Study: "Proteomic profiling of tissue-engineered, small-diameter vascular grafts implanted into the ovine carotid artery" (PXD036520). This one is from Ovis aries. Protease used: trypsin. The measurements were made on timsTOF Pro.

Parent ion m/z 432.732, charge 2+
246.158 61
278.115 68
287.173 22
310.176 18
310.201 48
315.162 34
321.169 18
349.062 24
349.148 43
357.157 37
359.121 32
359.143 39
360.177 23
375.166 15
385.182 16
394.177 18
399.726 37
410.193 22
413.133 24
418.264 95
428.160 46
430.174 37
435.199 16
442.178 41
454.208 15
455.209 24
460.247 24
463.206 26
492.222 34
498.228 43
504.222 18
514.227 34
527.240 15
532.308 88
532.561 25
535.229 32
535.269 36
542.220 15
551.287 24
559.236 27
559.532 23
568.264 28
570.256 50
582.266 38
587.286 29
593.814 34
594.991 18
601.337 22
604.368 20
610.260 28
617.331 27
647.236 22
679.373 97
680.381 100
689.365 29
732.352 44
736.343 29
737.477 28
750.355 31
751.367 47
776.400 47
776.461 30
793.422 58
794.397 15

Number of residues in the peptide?
The peptide has 8 residues.

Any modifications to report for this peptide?
No.

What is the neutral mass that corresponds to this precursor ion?
Result 863.449 Da; calc: (m/z − 1.00728) × 2.

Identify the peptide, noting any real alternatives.
ANFNSIAK - 0.98

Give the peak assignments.
679.373 y6
418.264 y4
532.308 y5
793.422 y7
776.400 y7-NH3
430.174 b4-NH3

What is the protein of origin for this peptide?
Abhydrolase domain containing 11 (ABHD11, A0AC11C9R9), residues 100 to 107; number of other genes with the same peptide: 1.